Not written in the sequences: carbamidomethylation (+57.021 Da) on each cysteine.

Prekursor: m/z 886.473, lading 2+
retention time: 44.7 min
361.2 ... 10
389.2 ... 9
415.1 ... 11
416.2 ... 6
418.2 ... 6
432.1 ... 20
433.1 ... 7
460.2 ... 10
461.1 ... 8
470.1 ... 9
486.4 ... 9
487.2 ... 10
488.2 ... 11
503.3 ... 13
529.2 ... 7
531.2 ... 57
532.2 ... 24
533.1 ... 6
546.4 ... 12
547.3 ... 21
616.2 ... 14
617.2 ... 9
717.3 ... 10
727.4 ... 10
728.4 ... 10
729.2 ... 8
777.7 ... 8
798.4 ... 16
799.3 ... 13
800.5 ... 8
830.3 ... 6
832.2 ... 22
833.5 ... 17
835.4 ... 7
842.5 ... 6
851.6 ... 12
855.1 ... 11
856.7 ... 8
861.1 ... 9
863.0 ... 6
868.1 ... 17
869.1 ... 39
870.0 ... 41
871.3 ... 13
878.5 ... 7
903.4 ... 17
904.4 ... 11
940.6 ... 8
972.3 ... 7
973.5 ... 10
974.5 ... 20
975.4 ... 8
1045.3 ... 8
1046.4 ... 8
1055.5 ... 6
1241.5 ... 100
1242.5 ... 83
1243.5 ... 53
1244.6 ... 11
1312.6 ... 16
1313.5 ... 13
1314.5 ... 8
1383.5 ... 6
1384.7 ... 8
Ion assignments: y6 (488.2) | y8 +GA (616.2) | y9 +T (717.3) | y10 +D (832.2) | y11 +A (903.4) | y12 +A (974.5) | y13 +A (1045.3) | y15 +PV (1241.5) | y16 +A (1312.6) | y17 +A (1383.5) | b4 (389.2) | b5 +A (460.2) | b6 +A (531.2) | b8 +PV (727.4) | b9 +A (798.4) | b11 +AA (940.6) | b12 +D (1055.5) | y6-H2O (470.1) | a4 (361.2) | a5 (432.1) | a6 (503.3) | a17 (1384.7) | b6 iso1 (532.2) | y11 iso1 (904.4) | y12 iso1 (975.4) | y15 iso1 (1242.5) | y16 iso1 (1313.5)
Likeliest peptide: FAVAAAPVAAADTGAGAAAAK (prob. 0.99)
Modifications: none
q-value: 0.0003
Measured neutral mass: 1770.931 Da

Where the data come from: The digestion used trypsin. The technique used to fragment the peptides was CID. Fragments were measured at unit resolution, so match them within 0.5 m/z.